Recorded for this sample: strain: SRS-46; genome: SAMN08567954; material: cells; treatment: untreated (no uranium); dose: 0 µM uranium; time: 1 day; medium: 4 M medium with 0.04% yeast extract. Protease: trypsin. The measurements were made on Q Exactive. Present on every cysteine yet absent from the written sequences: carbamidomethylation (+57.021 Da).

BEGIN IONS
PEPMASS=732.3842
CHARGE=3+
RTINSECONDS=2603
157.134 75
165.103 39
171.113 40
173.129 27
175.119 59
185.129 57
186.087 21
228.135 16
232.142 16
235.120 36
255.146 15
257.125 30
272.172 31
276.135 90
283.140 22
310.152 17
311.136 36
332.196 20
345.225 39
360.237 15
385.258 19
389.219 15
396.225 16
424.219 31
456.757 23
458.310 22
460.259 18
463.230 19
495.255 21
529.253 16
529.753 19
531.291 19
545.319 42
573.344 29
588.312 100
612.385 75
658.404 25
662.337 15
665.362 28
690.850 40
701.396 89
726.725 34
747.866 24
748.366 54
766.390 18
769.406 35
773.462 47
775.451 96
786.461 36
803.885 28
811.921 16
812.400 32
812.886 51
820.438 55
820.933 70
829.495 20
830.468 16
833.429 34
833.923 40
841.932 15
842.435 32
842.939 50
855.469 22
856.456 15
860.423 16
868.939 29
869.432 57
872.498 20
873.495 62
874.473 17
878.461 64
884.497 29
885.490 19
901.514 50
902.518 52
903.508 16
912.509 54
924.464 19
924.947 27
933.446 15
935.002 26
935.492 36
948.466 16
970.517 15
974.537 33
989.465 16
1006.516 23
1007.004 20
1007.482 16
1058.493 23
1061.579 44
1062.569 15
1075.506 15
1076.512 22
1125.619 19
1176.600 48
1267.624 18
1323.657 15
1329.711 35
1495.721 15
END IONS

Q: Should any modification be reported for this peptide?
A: Yes, cyclisation to pyroglutamate on the N-terminus.

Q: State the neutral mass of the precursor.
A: By the relation M = (m/z − 1.00728) × 3, M is 2194.131 Da.

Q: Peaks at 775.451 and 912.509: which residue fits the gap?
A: A residue mass of 137.059, that of histidine (H), matches the observed gap of 137.058.

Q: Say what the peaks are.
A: 175.119 -> y1, 272.172 -> y2, 385.258 -> y3, 612.385 -> y6, 775.451 -> y7, 912.509 -> y8, 456.757 -> y8^2, 1125.619 -> y10, 1329.711 -> y12, 665.362 -> y12^2, 769.406 -> y14^2, 842.939 -> y15^2, 878.461 -> y16^2, 935.002 -> y17^2, 970.517 -> y18^2, 255.146 -> y2-NH3

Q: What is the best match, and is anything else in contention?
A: [Gln->pyro-Glu]-QGSALAFAHGFNVHYGAVIPR
Probability: 99%
Likely interfering peptide: AIFQLENGFDSTSGALGQGKR [z=3] - 185.129 -> b2, 332.196 -> b3, 360.237 -> y3, 460.259 -> b4, 545.319 -> y5, 573.344 -> b5, 658.404 -> y6, 786.461 -> y8, 873.495 -> y9, 974.537 -> y10, 1061.579 -> y11, 1176.600 -> y12